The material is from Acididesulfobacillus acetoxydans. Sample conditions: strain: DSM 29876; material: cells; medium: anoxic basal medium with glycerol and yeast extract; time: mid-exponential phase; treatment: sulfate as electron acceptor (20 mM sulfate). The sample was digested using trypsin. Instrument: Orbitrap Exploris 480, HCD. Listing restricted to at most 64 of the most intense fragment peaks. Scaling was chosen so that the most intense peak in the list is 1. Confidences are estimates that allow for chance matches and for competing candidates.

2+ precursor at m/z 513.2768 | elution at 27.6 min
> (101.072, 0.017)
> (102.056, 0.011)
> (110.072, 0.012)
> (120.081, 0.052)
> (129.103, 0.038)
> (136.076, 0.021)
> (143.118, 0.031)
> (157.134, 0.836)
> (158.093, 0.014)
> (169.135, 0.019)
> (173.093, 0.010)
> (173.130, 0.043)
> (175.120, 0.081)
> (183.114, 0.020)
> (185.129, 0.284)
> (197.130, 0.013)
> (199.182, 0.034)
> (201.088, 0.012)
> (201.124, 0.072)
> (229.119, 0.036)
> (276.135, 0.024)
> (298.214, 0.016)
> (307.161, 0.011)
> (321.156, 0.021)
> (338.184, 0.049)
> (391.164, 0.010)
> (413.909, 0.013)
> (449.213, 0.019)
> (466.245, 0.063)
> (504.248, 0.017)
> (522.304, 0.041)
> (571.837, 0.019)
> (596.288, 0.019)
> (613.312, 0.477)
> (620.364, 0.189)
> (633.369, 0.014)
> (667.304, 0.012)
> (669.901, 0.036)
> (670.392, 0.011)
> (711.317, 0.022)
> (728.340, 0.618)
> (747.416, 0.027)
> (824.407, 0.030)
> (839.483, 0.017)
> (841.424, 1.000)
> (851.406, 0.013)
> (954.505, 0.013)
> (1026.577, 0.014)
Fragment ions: imm Q = 101.072, imm F = 120.081, imm Y = 136.076, a2 = 157.134, y1-17 = 158.093, y1 = 175.120, b2 = 185.129, LD-28 internal = 201.124, LD internal = 229.119, FQ internal = 276.135, b3 = 298.214, y4^2 = 307.161, y2-17 = 321.156, y2 = 338.184, DFQ internal = 391.164, y3-17 = 449.213, y3 = 466.245, LDFQ internal = 504.248, y4-17 = 596.288, y4 = 613.312, y5-17 = 711.317, y5 = 728.340, y6 = 841.424, y7 = 954.505
Putative peptide: AILDFQYR
ID confidence: 0.99
Other contenders: nothing close
Chemical formula: C48H72N12O13 | Calculated mass: 1024.5342 Da | Precursor error: +4.7 ppm | Matched intensity: 85% | Bond coverage: 7 of 7 | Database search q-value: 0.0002 | Protein: CRISPR-associated protein Cmr1 (DEACI_0434, A0A8S0Y046) | Protein positions: 2-9 | Protein's organism: Acididesulfobacillus acetoxydans | Order not fixed by the main ion series: none